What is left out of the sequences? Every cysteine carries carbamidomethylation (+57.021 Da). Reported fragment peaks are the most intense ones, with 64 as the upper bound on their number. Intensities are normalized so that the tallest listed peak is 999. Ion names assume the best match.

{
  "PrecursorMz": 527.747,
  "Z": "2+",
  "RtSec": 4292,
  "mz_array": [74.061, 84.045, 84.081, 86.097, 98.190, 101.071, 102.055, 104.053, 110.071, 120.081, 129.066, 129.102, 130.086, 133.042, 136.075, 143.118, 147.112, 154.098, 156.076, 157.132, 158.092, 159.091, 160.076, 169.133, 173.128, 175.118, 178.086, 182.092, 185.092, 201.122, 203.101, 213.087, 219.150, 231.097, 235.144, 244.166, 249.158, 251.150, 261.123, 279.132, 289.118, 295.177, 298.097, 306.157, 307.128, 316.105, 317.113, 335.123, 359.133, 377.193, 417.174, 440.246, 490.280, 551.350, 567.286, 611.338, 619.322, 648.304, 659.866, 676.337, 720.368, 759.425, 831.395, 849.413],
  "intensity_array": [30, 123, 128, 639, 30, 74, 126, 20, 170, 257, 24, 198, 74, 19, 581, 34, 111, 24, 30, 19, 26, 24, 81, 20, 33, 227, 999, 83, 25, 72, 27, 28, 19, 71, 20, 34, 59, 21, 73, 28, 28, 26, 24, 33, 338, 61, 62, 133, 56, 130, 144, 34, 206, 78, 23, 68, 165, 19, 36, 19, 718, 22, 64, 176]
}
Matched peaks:
  175.118 y1
  306.157 y2
  377.193 y3
  490.280 y4
  619.322 y5
  720.368 y6
  849.413 y7
  335.123 b2
  158.092 y1-NH3
  831.395 y7-H2O
  317.113 b2-H2O
  178.086 a1
  307.128 a2
  203.101 int. ET-CO
  213.087 int. ET-H2O
  231.097 int. ET
  74.061 Imm-T
  84.045 Imm-E-H2O
  86.097 Imm-L/I
  102.055 Imm-E
  104.053 Imm-M
  136.075 Imm-Y
Peptide candidates:
* (ac)-YETELAMR (very high, 99%)
Elemental formula: C45H71N11O16S
Calculated monoisotopic mass: 1053.4801 Da
Intensity explained: 67%
Bonds covered: 7 of 7
Source protein: Keratin, type I cytoskeletal 18 (KRT18, P05783)
Protein's organism: Homo sapiens
Order not shown by the fragments: none

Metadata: Origin (species): Homo sapiens. Sample conditions: material: cultured cells; medium: RPMI 1640 with 10% fetal calf serum. Proteolytic enzyme: trypsin. Fragmentation used: HCD.